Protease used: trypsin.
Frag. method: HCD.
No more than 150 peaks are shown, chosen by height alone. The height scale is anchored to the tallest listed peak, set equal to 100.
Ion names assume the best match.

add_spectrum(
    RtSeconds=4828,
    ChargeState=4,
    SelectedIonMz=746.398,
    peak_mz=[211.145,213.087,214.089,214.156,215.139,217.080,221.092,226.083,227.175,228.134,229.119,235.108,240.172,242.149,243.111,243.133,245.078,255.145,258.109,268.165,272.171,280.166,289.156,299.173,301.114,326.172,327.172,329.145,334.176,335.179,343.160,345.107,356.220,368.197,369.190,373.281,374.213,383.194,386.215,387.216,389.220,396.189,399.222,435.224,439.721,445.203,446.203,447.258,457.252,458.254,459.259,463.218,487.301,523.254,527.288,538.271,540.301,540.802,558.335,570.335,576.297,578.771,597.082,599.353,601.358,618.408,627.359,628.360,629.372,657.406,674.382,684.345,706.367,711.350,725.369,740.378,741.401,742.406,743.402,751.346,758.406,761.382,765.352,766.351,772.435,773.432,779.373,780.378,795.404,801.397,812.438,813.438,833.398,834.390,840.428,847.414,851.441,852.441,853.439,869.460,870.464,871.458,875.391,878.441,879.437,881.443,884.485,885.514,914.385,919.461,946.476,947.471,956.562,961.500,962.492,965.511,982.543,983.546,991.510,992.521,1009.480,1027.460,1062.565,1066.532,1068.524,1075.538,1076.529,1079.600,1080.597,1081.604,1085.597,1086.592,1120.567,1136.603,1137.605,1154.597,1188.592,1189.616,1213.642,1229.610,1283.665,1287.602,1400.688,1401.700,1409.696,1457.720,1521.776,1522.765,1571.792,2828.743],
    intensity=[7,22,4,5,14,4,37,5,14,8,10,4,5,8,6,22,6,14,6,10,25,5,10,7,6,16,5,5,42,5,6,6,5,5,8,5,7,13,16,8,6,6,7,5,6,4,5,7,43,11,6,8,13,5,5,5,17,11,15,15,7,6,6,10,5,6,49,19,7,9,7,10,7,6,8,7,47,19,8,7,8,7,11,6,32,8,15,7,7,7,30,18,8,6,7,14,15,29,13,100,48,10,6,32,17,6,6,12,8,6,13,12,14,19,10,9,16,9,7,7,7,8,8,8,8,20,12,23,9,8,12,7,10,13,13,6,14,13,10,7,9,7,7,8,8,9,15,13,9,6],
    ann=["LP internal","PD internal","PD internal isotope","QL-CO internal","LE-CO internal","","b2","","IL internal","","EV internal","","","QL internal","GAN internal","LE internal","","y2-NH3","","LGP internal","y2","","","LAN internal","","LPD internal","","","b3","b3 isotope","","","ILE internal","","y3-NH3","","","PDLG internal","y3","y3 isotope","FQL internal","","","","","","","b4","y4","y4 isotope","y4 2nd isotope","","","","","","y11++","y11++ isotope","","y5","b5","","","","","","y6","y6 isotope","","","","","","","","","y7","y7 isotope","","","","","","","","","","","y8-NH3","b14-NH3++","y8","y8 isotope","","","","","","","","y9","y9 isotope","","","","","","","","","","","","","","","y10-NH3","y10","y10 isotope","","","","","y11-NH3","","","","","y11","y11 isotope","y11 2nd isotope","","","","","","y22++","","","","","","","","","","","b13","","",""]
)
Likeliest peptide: GYILEVYGTHFQLPDLGPIGANGLANPR
Probability correct: 0.99
Modifications: none; Calculated mass: 2981.5399 Da; Share of listed intensity explained: 50%; Backbone bonds with an ion: 16 of 27; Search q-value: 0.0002; Neutral mass: 2981.563 Da